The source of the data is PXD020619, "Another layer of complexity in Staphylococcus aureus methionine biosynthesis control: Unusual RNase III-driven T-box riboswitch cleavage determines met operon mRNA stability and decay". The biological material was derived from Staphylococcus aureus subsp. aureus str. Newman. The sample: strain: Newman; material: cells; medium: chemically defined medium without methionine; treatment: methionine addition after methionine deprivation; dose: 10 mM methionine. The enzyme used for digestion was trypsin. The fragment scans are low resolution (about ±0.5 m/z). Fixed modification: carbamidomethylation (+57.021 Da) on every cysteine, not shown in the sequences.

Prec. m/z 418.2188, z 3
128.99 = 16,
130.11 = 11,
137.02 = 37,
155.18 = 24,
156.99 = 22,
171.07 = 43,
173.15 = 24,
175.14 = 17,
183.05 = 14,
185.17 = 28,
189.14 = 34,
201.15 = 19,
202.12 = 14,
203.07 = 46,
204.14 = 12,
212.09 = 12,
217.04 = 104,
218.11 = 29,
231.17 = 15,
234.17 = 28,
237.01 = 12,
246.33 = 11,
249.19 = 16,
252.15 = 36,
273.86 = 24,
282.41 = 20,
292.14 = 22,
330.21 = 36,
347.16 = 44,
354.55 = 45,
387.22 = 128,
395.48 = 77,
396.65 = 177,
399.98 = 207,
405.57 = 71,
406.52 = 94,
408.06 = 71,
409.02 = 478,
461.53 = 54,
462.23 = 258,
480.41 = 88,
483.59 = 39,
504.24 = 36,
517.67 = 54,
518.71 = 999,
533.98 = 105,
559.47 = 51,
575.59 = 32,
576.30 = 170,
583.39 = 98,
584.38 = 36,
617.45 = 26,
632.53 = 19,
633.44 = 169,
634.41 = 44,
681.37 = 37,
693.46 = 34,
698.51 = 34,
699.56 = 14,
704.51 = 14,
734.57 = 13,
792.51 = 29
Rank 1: TDLMVEESK[Label:13C(6)15N(2)]GK[Label:13C(6)15N(2)]
How sure: confident
Could also be: -
PTMs: a heavy SILAC label on K9 and a heavy SILAC label on K11
Theoretical neutral mass: 1251.6352 Da
Matched intensity: 40%
Bond coverage: 6 of 10
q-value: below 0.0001
Source protein: 6-phosphogluconate dehydrogenase, decarboxylating (gnd, Q931R3)
Species: Staphylococcus aureus
Observed mass: 1251.635 Da
Peak annotations:
155.18 y1
217.04 b2
347.16 y6²⁺
396.65 y7²⁺
462.23 y8²⁺
518.71 y9²⁺
576.30 y10²⁺
693.46 y6
792.51 y7